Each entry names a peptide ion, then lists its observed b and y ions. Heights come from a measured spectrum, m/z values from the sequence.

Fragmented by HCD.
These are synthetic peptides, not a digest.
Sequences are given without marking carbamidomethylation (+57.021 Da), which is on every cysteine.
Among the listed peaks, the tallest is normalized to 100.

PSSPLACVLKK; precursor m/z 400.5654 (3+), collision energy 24
147.113  42 <y1> / 185.092  23 <b2> / 272.124  15 <b3> / 275.208  19 <y2> / 324.199  24 <y5++> / 359.718  20 <y6++> / 369.177  21 <b4> / 388.292  26 <y3>
464.786  100 <y8++> / 482.261  45 <b5> / 487.360  31 <y4> / 508.302  39 <y9++> / 551.818  67 <y10++> / 553.298  17 <b6> / 647.391  62 <y5> / 718.428  51 <y6>

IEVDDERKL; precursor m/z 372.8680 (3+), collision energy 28
132.102  12 <y1> / 208.653  3 <y3++> / 243.134  31 <b2> / 260.197  6 <y2> / 273.174  19 <y4++> / 330.687  29 <y5++> / 342.202  1 <b3> / 388.201  54 <y6++>
416.298  22 <y3> / 437.735  59 <y7++> / 457.229  1 <b4> / 493.251  100 <b8++> / 502.256  28 <y8++> / 545.341  50 <y4> / 572.256  1 <b5> / 660.367  37 <y5>
775.394  100 <y6> / 874.463  4 <y7>

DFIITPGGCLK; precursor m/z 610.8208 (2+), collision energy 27
147.113  3 <y1> / 260.197  1 <y2> / 263.103  79 <b2> / 316.165  4 <y6++> / 366.689  5 <y7++> / 376.187  59 <b3> / 420.228  1 <y3> / 423.231  1 <y8++>
479.773  3 <y9++> / 489.271  11 <b4> / 534.270  6 <y5> / 590.318  9 <b5> / 631.323  100 <y6> / 732.371  84 <y7> / 845.455  75 <y8> / 958.539  23 <y9>

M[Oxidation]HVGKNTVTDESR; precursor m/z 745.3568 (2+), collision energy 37
175.119  8 <y1> / 262.151  30 <y2> / 285.102  65 <b2> / 384.170  24 <b3> / 391.194  36 <y3> / 671.839  15 <y12++> / 706.337  11 <y6> / 807.384  19 <y7>
921.427  43 <y8> / 1049.522  15 <y9> / 1106.544  100 <y10> / 1205.612  67 <y11>

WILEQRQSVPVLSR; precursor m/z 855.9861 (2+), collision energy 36
175.119  100 <y1> / 262.151  27 <y2> / 300.171  66 <b2> / 375.235  21 <y3> / 379.232  3 <y7++> / 413.255  10 <b3> / 474.303  3 <y4> / 477.761  2 <b7++>
521.312  3 <y9++> / 542.297  4 <b4> / 571.356  88 <y5> / 585.341  91 <y10++> / 649.862  7 <y11++> / 670.425  15 <y6> / 706.404  10 <y12++> / 757.457  34 <y7>
762.946  3 <y13++> / 826.457  18 <b6> / 885.515  53 <y8> / 954.516  4 <b7> / 1041.548  17 <b8> / 1140.616  43 <b9> / 1336.737  10 <b11> / 1449.821  4 <b12>
1536.853  7 <b13>